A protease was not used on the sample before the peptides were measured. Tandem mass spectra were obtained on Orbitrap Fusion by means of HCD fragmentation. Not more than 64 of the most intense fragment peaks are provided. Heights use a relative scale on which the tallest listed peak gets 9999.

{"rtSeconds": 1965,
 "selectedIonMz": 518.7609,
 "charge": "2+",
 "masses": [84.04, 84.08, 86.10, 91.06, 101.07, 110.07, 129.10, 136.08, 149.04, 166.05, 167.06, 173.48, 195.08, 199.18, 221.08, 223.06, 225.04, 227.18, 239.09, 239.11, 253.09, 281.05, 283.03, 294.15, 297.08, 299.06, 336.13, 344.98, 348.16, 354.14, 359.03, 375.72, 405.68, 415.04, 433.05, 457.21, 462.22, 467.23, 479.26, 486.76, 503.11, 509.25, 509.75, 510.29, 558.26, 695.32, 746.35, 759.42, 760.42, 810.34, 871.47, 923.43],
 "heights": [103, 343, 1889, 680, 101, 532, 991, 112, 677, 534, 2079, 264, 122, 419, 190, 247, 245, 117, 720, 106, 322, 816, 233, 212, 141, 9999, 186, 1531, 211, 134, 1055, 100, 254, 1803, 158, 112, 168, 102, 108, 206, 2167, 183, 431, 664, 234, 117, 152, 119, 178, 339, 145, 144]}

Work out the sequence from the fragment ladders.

The precursor's neutral mass is 1035.507 Da, given m/z 518.7609 and charge 2+.

y series | from C-terminus | start H2O + H+ (19.018):
y1 166.05: +147.03 = M(+15.99)
y2 294.15: +128.10 = K
y3 457.21: +163.06 = Y
y4 558.26: +101.05 = T
y5 695.32: +137.06 = H
y6 810.34: +115.02 = D
y7 923.43: +113.09 = L/I
What remains between the final y ion and the whole peptide (MH+)? 113.08 = L/I

Take a proton (1.007) as the start and read the b series from the N-terminus:
b2 227.18: +226.17 = a gap consistent with L/I + L/I
b4 479.26: +252.08 = perhaps D + H (order unknown)
b 871.47: +392.21 = a gap, not read here
Difference between MH+ less water and the last b ion: 147.03 = M(+15.99)

The peptide ILDHTYKM[+15.9949] is the match, with a theoretical mass of 1035.506 Da. The mass differences alone cannot distinguish L from I.

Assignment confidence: 99%
Matched peaks:
166.05 → y1
294.15 → y2
457.21 → y3
558.26 → y4
695.32 → y5
348.16 → y5++
810.34 → y6
405.68 → y6++
923.43 → y7
462.22 → y7++
227.18 → b2
479.26 → b4
871.47 → b7
746.35 → y6-CH4SO
199.18 → a2
486.76 → precursor-CH4SO++
509.75 → precursor-H2O++
84.08 → Imm-K-NH3
86.10 → Imm-L/I
110.07 → Imm-H
136.08 → Imm-Y